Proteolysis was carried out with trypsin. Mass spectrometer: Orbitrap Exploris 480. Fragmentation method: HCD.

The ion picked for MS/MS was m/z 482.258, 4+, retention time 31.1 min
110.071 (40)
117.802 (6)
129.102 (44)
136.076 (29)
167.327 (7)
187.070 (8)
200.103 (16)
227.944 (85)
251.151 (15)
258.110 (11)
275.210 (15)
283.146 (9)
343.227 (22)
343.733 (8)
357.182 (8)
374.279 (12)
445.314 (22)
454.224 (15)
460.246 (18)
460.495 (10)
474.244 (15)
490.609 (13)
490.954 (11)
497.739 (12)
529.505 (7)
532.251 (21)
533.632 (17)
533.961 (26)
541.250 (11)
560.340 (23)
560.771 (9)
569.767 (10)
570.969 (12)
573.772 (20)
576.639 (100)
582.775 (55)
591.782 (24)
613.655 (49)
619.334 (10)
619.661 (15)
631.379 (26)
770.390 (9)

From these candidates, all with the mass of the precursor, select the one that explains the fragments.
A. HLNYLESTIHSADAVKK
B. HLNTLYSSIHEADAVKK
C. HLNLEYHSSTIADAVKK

(C)

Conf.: very high, 99%
Annotated peaks: 110.071 -> H immonium | 129.102 -> y1-H2O | 136.076 -> Y immonium | 251.151 -> b2 | 258.110 -> internal-ADA | 275.210 -> y2 | 374.279 -> y3 | 445.314 -> y4 | 454.224 -> b7^2 | 497.739 -> b8^2 | 532.251 -> b9-H2O^2 | 541.250 -> b9^2 | 560.340 -> y5 | 582.775 -> b10-H2O^2 | 591.782 -> b10^2 | 631.379 -> y6 | 770.390 -> b6